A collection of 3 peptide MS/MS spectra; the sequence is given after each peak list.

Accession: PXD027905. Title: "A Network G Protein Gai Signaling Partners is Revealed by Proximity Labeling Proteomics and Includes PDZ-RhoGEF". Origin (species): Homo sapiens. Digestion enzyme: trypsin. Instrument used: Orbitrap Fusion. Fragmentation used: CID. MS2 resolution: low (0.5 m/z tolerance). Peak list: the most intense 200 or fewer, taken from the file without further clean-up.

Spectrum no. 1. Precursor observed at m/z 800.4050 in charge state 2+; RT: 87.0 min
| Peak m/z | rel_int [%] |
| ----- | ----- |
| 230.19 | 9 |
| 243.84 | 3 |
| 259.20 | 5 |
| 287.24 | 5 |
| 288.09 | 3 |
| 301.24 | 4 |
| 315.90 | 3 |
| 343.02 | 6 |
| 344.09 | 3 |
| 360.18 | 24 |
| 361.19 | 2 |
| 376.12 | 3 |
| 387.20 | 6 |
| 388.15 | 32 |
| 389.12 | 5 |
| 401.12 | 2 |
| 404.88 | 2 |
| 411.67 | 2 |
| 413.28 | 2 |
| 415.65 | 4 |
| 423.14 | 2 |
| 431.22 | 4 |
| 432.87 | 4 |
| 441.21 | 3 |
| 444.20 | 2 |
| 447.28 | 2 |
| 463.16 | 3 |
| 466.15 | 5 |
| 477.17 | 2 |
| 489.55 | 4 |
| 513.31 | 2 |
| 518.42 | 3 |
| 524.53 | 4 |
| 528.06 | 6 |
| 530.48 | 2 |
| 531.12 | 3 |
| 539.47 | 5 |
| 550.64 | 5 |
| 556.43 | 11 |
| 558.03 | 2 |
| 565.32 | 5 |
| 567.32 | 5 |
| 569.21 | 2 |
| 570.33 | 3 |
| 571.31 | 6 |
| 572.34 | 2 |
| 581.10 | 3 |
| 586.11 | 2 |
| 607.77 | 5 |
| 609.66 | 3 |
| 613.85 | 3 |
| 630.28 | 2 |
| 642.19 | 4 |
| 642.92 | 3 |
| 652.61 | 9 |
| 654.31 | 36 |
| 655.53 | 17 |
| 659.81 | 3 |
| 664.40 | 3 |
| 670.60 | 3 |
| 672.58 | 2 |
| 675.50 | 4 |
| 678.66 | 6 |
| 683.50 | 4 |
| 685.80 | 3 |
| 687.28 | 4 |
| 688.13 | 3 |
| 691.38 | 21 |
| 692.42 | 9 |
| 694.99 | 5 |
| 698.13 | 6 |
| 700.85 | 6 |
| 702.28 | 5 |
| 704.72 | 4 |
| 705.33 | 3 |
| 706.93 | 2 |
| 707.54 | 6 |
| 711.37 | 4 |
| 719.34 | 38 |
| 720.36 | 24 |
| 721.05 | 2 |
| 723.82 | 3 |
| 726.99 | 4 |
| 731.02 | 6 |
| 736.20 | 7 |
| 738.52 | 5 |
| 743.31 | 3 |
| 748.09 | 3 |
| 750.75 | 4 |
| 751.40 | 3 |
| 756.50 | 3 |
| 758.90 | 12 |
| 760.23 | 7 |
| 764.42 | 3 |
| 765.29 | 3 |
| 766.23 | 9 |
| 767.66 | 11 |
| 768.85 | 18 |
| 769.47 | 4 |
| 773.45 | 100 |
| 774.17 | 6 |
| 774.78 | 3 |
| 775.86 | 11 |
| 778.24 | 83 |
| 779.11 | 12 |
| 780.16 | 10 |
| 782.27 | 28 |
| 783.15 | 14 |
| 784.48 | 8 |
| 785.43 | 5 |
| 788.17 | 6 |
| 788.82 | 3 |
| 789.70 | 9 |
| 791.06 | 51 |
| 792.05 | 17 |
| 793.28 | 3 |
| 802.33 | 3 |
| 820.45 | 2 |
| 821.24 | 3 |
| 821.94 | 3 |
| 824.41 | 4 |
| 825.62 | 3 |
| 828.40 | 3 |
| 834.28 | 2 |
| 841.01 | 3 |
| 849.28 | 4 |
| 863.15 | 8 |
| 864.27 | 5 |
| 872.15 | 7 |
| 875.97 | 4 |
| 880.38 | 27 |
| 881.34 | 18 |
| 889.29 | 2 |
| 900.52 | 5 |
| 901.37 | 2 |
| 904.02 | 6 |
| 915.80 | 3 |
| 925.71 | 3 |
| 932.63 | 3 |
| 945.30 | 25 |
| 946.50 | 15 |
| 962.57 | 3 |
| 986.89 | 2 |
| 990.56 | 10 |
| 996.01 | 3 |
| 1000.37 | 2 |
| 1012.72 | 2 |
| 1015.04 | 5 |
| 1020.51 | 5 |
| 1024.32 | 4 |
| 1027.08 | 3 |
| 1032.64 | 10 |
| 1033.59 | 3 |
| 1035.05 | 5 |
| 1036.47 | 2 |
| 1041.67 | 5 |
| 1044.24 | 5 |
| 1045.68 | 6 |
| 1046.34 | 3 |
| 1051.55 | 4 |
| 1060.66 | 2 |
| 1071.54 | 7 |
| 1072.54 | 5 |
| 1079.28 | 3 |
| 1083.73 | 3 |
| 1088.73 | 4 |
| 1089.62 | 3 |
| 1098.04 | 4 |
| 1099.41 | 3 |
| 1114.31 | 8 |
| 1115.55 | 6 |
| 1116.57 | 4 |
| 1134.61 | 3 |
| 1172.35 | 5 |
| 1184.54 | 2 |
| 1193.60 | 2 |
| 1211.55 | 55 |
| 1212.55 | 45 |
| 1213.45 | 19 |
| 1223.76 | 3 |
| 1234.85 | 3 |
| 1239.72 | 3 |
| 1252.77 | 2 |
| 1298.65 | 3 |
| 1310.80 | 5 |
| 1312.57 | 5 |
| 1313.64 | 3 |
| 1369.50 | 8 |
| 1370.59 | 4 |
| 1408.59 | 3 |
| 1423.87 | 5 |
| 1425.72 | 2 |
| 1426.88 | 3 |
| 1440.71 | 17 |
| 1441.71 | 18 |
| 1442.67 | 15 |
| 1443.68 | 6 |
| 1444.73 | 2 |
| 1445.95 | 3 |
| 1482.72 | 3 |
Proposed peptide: (tmt)-GTPAYPESTFGSR with an M+1 precursor (0.99)
Mods: a TMT 6/10/11-plex tag on the N-terminus | Chemical formula: C68[13C]4H108N17[15N]O23
Peak annotations: 466.15 is y4; 567.32 is y5; 654.31 is y6; 880.38 is y8; 1211.55 is y11; 1312.57 is y12; 287.24 is b1; 388.15 is b2; 556.43 is b4; 719.34 is b5; 945.30 is b7; 766.23 is y7-NH3; 259.20 is a1; 360.18 is a2; 691.38 is a5; 791.06 is parent-H2O²⁺; 389.12 is b2 M+1; 881.34 is y8 M+1; 1212.55 is y11 M+1; 1313.64 is y12 M+1

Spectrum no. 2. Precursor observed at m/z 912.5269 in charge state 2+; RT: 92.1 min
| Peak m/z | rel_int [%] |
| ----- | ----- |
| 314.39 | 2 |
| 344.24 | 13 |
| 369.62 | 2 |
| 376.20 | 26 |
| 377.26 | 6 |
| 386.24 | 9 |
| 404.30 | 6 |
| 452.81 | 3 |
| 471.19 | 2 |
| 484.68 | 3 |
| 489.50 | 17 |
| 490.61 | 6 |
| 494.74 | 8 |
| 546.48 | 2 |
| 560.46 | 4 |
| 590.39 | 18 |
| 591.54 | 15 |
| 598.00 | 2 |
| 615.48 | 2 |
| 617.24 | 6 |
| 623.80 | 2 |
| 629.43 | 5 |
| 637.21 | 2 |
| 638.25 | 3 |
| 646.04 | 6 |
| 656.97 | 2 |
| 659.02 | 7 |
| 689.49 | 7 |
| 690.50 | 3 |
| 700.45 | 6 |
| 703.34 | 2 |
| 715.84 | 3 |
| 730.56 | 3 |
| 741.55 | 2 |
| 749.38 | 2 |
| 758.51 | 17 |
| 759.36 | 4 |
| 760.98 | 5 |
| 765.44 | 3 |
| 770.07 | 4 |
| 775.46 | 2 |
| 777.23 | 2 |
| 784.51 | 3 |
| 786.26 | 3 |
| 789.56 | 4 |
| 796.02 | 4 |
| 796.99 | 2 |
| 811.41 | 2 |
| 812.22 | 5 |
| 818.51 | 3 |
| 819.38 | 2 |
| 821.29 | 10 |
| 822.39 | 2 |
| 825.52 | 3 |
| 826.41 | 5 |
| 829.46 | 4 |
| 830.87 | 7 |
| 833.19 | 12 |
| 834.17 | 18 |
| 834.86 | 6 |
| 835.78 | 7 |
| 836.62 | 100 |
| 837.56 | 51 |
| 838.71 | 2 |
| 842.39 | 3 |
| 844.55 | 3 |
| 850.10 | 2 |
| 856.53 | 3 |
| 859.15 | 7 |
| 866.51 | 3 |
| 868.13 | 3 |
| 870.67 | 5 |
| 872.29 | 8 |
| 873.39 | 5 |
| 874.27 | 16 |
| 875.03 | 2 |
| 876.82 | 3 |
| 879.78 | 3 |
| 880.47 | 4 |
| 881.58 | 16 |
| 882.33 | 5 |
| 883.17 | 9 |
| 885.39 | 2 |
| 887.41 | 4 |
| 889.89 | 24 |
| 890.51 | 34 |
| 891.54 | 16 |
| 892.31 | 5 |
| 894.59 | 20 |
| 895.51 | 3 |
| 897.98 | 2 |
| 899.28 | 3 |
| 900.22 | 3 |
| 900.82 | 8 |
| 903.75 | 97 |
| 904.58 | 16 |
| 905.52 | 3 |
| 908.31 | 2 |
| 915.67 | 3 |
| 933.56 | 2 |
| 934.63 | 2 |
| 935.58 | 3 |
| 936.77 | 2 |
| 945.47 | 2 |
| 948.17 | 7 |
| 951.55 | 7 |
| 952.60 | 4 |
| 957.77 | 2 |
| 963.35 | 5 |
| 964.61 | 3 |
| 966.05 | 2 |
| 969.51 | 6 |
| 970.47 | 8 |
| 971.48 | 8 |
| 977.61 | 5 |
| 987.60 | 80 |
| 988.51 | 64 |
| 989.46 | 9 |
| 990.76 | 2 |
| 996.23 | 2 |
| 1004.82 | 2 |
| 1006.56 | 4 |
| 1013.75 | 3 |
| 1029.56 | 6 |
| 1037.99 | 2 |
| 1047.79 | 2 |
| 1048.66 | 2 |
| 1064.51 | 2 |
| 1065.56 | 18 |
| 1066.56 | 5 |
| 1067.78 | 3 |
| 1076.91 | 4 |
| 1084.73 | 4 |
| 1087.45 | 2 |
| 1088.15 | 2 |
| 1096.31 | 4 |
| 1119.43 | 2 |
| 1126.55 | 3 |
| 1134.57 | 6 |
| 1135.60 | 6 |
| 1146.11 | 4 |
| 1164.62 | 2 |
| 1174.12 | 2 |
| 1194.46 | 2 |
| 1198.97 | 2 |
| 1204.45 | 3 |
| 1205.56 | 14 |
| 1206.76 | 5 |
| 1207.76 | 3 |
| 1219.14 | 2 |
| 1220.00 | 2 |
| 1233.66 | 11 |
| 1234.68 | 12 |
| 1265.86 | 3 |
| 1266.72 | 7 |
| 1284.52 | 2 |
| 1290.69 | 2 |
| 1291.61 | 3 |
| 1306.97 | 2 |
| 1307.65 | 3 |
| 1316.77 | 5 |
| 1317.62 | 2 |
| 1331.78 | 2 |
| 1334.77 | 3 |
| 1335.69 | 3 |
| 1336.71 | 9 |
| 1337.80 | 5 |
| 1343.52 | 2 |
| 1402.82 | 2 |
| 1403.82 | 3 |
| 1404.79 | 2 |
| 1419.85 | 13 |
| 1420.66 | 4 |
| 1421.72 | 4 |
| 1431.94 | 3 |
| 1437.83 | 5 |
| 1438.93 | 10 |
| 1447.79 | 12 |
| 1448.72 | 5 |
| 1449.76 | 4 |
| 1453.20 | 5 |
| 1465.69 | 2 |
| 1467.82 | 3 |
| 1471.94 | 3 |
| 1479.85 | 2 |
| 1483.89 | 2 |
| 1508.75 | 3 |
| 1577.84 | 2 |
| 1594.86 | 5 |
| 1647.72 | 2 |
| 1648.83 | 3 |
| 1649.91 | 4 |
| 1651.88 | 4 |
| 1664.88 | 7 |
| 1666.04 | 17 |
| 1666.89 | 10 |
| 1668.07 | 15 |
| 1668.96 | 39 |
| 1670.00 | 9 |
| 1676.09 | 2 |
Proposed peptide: (tmt)-RTAAENDFVTLK(tmt) with an M+1 precursor (0.99)
Mods: a TMT 6/10/11-plex tag on the N-terminus and a TMT 6/10/11-plex tag on K12 | Chemical formula: C75[13C]8H137N19[15N]2O24
Peak annotations: 376.20 is y1; 489.50 is y2; 590.39 is y3; 689.49 is y4; 836.62 is y5; 951.55 is y6; 1065.56 is y7; 1336.71 is y10; 1437.83 is y11; 386.24 is b1; 629.43 is b4; 758.51 is b5; 872.29 is b6; 987.60 is b7; 1134.57 is b8; 1233.66 is b9; 1334.77 is b10; 1447.79 is b11; 1048.66 is y7-NH3; 969.51 is b7-H2O; 970.47 is b7-NH3; 1316.77 is b10-H2O; 730.56 is a5; 1419.85 is y11-H2O or a11; 377.26 is y1 M+1; 490.61 is y2 M+1; 690.50 is y4 M+1; 759.36 is b5 M+1; 837.56 is y5 M+1; 873.39 is b6 M+1; 952.60 is y6 M+1; 988.51 is b7 M+1; 1066.56 is y7 M+1; 1337.80 is y10 M+1; 1448.72 is b11 M+1

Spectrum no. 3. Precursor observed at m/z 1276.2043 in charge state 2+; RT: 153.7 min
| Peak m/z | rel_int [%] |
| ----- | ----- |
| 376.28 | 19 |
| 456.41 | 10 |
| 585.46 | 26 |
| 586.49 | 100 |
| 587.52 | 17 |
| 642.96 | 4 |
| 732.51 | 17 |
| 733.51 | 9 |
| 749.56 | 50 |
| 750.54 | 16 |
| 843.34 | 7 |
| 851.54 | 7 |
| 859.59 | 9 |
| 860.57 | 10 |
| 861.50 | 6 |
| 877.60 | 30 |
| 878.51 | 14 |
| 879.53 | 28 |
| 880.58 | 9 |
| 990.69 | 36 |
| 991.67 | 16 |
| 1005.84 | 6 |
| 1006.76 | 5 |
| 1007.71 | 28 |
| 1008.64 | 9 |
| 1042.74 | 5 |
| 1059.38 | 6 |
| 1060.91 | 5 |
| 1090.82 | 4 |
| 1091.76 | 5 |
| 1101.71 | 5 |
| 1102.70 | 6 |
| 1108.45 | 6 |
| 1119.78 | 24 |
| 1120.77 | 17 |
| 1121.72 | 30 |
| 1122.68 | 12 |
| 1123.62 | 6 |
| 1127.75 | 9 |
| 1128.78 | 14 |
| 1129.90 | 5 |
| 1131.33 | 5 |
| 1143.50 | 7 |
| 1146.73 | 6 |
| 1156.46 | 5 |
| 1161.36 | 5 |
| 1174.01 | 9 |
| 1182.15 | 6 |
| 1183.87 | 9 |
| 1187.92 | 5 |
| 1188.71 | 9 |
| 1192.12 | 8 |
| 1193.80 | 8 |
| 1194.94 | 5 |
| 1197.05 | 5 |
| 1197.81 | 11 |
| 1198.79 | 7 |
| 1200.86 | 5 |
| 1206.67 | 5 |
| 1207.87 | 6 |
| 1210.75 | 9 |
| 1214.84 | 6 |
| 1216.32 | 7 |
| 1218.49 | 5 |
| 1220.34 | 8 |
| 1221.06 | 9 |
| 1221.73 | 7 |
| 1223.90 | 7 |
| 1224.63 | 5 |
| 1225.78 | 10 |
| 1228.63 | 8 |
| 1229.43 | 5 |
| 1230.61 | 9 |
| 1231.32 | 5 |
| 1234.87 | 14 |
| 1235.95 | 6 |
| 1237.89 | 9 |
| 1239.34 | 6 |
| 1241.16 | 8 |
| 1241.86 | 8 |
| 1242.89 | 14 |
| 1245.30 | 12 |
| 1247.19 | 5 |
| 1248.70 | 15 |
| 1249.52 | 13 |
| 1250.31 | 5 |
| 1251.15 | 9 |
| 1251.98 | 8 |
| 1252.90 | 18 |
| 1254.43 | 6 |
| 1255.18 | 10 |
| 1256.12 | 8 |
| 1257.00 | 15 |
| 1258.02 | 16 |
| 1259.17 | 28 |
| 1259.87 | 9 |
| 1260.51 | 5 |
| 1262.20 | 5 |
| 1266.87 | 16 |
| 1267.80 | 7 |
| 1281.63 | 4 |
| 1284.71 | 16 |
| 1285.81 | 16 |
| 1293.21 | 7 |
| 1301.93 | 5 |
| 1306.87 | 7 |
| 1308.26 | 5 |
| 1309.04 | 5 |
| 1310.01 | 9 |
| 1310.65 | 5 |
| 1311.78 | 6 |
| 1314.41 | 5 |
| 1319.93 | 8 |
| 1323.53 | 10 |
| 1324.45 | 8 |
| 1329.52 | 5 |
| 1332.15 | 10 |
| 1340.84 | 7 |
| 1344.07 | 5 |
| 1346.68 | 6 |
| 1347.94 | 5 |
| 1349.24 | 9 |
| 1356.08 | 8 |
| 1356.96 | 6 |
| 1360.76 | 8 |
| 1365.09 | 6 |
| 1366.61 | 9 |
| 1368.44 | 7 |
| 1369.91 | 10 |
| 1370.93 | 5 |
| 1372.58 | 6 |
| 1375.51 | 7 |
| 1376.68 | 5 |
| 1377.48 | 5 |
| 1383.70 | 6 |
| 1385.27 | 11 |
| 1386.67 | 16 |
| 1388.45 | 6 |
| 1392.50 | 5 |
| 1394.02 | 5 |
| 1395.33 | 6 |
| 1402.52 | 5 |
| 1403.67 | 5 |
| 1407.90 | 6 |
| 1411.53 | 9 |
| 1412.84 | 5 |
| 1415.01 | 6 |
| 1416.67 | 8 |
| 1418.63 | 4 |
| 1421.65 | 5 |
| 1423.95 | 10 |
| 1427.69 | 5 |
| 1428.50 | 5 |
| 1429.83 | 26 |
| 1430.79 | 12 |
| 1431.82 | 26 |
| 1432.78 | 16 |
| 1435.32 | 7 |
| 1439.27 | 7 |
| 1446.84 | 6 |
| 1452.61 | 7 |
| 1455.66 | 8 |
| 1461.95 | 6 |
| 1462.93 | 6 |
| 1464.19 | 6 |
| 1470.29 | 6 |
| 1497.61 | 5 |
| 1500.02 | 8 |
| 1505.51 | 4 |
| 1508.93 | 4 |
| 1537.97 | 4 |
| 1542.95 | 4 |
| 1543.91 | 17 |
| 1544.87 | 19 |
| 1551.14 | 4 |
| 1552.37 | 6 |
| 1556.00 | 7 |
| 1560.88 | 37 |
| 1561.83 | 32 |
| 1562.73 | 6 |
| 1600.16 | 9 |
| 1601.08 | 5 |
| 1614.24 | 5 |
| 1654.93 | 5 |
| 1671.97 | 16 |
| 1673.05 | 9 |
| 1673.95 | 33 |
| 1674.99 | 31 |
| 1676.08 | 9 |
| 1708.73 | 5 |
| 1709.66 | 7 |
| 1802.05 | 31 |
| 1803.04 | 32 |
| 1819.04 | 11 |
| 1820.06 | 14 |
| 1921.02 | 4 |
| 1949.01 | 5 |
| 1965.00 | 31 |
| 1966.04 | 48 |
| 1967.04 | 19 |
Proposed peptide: (tmt)-LLEFFQNYFEIQYPLK(tmt) with an M+1 precursor (0.95)
Mods: a TMT 6/10/11-plex tag on the N-terminus and a TMT 6/10/11-plex tag on K16 | Chemical formula: C120[13C]8H186N22[15N]2O30
Peak annotations: 376.28 is y1; 586.49 is y3; 749.56 is y4; 877.60 is y5; 990.69 is y6; 1119.78 is y7; 1429.83 is y9; 1543.91 is y10; 1671.97 is y11; 1819.04 is y12; 1966.04 is y13; 456.41 is b2; 585.46 is b3; 732.51 is b4; 879.53 is b5; 1007.71 is b6; 1121.72 is b7; 1284.71 is b8; 1431.82 is b9; 1560.88 is b10; 1673.95 is b11; 1802.05 is b12; 1965.00 is b13; 859.59 is y5-H2O; 860.57 is y5-NH3; 1101.71 is y7-H2O; 1102.70 is y7-NH3; 1412.84 is y9-NH3; 1654.93 is y11-NH3; 1542.95 is b10-H2O; 851.54 is a5; 587.52 is y3 M+1; 733.51 is b4 M+1; 750.54 is y4 M+1; 878.51 is y5 M+1; 880.58 is b5 M+1; 991.67 is y6 M+1; 1008.64 is b6 M+1; 1120.77 is y7 M+1; 1122.68 is b7 M+1; 1430.79 is y9 M+1; 1432.78 is b9 M+1; 1544.87 is y10 M+1; 1561.83 is b10 M+1; 1673.05 is y11 M+1; 1674.99 is b11 M+1; 1803.04 is b12 M+1; 1820.06 is y12 M+1; 1967.04 is y13 M+1